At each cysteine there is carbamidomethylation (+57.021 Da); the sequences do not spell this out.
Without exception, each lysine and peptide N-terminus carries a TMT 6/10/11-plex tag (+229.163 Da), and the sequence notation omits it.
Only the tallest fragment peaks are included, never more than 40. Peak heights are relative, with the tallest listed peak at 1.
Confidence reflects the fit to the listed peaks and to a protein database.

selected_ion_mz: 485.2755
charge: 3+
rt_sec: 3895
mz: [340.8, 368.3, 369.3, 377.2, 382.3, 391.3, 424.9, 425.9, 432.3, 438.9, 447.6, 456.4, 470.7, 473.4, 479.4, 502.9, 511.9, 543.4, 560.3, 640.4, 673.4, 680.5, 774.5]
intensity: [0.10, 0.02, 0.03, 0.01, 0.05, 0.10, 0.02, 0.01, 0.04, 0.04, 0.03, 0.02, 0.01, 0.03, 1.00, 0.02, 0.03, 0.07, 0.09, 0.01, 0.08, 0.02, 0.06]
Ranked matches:
1. AIEHTLQWAR: 80%
2. AIEHTIQWAR: 15%
Neutral mass: 1452.805 Da
Labelled peaks for the first candidate:
479.4 precursor-H2O^3
391.3 b5^2
340.8 b4^2
560.3 y4
673.4 y5
543.4 b3
774.5 y6
382.3 b5-H2O^2
438.9 b6-H2O^2
432.3 y3
456.4 y7^2
680.5 b4

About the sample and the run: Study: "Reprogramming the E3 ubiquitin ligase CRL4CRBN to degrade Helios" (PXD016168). Organism: Homo sapiens. Proteins were proteolysed with trypsin. These are CID spectra acquired on Orbitrap Fusion Lumos. Fragment m/z values are accurate only to about 0.5.